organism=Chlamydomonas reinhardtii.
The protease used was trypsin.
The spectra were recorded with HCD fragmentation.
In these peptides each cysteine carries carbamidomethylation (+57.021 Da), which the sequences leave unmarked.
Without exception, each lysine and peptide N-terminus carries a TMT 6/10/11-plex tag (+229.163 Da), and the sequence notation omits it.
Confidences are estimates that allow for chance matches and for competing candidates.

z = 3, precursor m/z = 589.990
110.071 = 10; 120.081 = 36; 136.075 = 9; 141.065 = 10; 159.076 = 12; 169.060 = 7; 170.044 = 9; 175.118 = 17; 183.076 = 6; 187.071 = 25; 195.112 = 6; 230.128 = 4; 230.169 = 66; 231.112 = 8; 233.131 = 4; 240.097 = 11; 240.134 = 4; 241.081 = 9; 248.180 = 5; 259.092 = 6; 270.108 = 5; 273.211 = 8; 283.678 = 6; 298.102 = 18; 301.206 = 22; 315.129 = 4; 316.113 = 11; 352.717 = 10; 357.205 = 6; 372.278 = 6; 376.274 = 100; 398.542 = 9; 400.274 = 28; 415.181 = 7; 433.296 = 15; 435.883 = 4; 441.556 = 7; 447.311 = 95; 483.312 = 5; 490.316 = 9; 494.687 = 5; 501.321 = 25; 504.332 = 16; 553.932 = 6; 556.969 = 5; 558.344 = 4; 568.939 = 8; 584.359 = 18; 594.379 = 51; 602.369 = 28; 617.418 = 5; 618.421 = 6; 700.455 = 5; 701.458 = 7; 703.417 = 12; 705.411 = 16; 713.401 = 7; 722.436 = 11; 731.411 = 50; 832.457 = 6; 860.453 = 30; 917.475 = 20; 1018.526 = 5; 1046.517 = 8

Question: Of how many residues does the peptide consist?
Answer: The peptide has 12 residues.

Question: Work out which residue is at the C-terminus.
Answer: Lysine, K.

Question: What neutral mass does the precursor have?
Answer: (m/z − 1.00728) × 3 = 1766.948 Da.

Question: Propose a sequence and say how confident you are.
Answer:
1. AVTTEEGEQFAK | confident

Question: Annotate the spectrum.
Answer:
imm(F)	120.081
internal EG-CO	159.076
internal EG-H2O	169.060
internal EG	187.071
cleaved tag	230.169
internal EE-H2O	241.081
internal EE	259.092
a_1	273.211
internal EEG-H2O	298.102
b_1	301.206
internal GEQ	315.129
internal EEG	316.113
a_2	372.278
y_1	376.274
b_2	400.274
y_2	447.311
b_3-H2O	483.312
b_3	501.321
b_4-H2O	584.359
y_3	594.379
b_4	602.369
a_5	703.417
y_4-NH3	705.411
b_5-H2O	713.401
y_4	722.436
b_5	731.411
a_6	832.457
b_6	860.453
b_7	917.475
a_8	1018.526
b_8	1046.517

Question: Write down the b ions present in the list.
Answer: b1, b2, b3, b4, b5, b6, b7 and b8.